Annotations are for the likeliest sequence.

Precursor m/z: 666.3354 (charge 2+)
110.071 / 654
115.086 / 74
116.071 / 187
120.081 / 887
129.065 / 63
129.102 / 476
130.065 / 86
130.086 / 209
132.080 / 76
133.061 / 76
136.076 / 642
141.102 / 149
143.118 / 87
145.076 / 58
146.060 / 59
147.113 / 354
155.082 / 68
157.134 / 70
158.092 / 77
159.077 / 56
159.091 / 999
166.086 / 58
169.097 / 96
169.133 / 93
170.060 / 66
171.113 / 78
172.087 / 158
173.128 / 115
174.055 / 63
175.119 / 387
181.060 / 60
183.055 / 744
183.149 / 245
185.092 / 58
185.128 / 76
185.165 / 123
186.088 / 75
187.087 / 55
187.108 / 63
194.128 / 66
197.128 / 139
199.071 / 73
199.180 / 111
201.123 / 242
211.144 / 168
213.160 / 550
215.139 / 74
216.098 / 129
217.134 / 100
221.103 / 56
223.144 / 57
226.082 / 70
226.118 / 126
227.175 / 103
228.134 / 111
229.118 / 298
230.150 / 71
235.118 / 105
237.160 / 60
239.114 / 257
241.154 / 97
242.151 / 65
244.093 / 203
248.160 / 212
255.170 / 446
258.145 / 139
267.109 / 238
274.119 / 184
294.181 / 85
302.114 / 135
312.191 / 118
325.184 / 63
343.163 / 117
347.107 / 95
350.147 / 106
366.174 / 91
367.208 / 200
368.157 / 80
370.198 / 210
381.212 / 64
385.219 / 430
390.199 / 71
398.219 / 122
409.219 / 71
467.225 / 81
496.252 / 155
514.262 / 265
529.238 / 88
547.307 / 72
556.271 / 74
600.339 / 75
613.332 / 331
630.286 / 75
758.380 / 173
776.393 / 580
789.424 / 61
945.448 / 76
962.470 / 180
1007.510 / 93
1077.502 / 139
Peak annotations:
147.11 → y1 +K
248.16 → y2 +T
385.22 → y3 +H
514.26 → y4 +E
613.33 → y5 +V
776.39 → y6 +Y
962.47 → y7 +W
1077.50 → y8 +D
255.17 → b2 +[Formyl]-IL
370.20 → b3 +D
556.27 → b4 +W
129.10 → y1-H2O
130.09 → y1-NH3
230.15 → y2-H2O
367.21 → y3-H2O
496.25 → y4-H2O
758.38 → y6-H2O
945.45 → y7-NH3
237.16 → b2-H2O
227.18 → a2
350.15 → int(EHT-H2O)
366.17 → int(VEH)
368.16 → int(EHT)
467.23 → int(VEHT)
529.24 → int(YVEH)
110.07 → H immonium
136.08 → Y immonium
159.09 → W immonium
Interpretation: [Formyl]-ILDWYVEHTK (good, 90%)
Theoretical neutral mass: 1330.6558 Da
Explained intensity: 44%
Cleavages seen: 8 of 9
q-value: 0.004
Order not fixed by the main ion series: I1-L2

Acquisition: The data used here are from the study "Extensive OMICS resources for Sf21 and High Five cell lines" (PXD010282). Species in the dataset: Spodoptera frugiperda and Trichoplusia ni. The sample: strain: Sf21; material: cells; extract: tryptic peptides, high pH reversed-phase prefractionated; method: MaxQuant Andromeda peak list, HCD FTMS. Digested with trypsin. Fragments with a clear isotope pattern were recalculated as singly charged ions.